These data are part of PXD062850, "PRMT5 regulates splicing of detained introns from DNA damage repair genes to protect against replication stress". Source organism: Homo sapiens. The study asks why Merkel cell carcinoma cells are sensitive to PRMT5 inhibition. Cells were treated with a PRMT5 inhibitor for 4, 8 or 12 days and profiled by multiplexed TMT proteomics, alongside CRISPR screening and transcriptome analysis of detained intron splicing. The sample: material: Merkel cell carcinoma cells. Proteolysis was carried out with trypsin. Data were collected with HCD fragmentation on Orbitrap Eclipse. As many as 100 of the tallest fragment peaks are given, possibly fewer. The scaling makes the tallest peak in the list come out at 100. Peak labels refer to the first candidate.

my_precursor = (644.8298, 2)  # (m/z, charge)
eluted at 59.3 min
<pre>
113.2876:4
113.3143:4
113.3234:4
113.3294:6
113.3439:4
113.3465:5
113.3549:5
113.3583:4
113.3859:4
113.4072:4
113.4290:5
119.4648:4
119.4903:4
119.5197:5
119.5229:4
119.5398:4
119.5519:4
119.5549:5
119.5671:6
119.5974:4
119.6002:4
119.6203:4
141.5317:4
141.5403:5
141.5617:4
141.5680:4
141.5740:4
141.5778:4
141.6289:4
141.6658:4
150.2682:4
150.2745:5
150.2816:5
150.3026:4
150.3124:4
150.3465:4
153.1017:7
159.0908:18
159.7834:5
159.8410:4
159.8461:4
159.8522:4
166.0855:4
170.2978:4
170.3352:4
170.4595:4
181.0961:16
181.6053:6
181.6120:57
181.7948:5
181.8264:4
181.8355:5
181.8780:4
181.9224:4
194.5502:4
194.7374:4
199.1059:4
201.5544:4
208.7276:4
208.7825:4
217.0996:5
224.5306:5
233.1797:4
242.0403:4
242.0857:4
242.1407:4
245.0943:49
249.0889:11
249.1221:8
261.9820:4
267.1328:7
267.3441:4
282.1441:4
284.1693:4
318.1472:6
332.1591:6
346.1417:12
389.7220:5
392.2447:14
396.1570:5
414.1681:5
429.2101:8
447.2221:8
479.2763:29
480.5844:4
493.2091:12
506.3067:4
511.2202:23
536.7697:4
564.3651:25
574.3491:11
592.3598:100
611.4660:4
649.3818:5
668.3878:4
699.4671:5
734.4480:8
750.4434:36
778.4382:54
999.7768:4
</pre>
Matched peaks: 166.0855 is y1 +F; 267.1328 is y2 +T; 414.1681 is y3 +M[Oxidation]; 511.2202 is y4 +P; 392.2447 is b1 +[TMTpro]-S; 479.2763 is b2 +S; 592.3598 is b3 +L; 778.4382 is b4 +W; 249.1221 is y2-H2O; 396.1570 is y3-H2O; 447.2221 is y4-CH4SO; 493.2091 is y4-H2O; 574.3491 is b3-H2O; 564.3651 is a3; 750.4434 is a4; 346.1417 is internal-PM[Oxidation]T; 159.0908 is immonium W
ID: [TMTpro]-SSLWPM[Oxidation]TF (99%)
PTMs: a TMTpro tag on the N-terminus and oxidation on M6
Molecular formula: C54[13C]7H90N10[15N]2O16S
Monoisotopic mass: 1287.6494 Da
Mass error: -3.4 ppm
Protein match: NADH dehydrogenase [ubiquinone] iron-sulfur protein 7, mitochondrial (NDUFS7, O75251)
Protein positions: 77-84
Observed mass: 1287.645 Da